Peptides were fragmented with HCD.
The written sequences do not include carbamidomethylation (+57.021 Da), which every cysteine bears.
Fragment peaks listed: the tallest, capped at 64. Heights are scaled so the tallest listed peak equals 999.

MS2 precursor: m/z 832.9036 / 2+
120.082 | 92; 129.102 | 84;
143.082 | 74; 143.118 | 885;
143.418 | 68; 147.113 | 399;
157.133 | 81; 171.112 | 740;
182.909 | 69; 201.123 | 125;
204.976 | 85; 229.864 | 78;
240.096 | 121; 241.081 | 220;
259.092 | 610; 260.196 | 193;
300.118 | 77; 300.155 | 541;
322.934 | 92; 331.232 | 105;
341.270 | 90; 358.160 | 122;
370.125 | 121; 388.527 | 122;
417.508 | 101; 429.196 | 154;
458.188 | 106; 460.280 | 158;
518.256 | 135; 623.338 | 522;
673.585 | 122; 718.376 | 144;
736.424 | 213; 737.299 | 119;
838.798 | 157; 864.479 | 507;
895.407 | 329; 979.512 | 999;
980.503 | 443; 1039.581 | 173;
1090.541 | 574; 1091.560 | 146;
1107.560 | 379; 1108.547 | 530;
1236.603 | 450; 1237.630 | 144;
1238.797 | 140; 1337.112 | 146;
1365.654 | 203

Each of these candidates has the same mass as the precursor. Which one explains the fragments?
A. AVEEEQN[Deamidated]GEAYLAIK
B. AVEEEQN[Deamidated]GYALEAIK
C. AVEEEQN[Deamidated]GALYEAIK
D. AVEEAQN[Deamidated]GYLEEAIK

The answer is C.

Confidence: very high, 99%
Identified fragments:
- 129.10: y1-H2O
- 143.12: a2
- 147.11: y1
- 171.11: b2
- 241.08: internal EE-H2O
- 259.09: internal EE
- 260.20: y2
- 300.16: b3
- 331.23: y3
- 358.16: internal VEE
- 429.20: b4
- 460.28: y4
- 623.34: y5
- 736.42: y6
- 864.48: y8
- 979.51: y9
- 1090.54: y10-NH3
- 1107.56: y10
- 1236.60: y11
- 1365.65: y12